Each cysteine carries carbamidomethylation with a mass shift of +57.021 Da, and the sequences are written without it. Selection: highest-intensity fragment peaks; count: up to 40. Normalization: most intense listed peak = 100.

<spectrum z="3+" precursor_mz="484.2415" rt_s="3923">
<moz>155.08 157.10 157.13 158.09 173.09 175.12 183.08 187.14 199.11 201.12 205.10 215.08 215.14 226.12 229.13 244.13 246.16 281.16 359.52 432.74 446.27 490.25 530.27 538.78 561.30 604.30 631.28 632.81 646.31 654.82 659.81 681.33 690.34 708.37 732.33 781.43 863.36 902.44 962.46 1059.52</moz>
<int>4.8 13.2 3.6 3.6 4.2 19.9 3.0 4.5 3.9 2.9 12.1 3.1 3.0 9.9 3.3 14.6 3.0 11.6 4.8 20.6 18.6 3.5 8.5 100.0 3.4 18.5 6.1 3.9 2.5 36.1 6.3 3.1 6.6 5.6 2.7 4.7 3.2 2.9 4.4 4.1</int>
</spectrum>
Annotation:
175.12,y1+
246.16,y2+
446.27,y4+
561.30,y5+
708.37,y6+
432.74,y7++
490.25,y8++
538.78,y9++
604.30,y10++
654.82,y11++
690.34,y12++
244.13,b3+
158.09,y1-NH3+
229.13,y2-NH3+
962.46,y8-NH3+
1059.52,y9-NH3+
530.27,y9-NH3++
646.31,y11-NH3++
681.33,y12-H2O++
226.12,b3-H2O+
155.08,internal-AT-H2O
173.09,internal-AT
201.12,internal-TV
631.28,internal-PDRFD
732.33,internal-PDRFDT
Proposed sequence: AATMPDRFDTVAR (secure)
Molecular formula: C61H99N19O20S | Monoisotopic mass: 1449.7034 Da | Precursor error: -0.5 ppm | Matched intensity: 79% | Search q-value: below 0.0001 | Protein match: Long-chain-fatty-acid--CoA ligase, putative (SPOA0282, Q5LKU7) | Location: 140-152 | Precursor neutral mass: 1449.703 Da

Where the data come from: The study covers Alteromonas macleodii and Ruegeria pomeroyi DSS-3. Sample details: strain: DSS-3; material: cells; medium: acetate. Protease for the digest: trypsin. MS instrument: Orbitrap Fusion.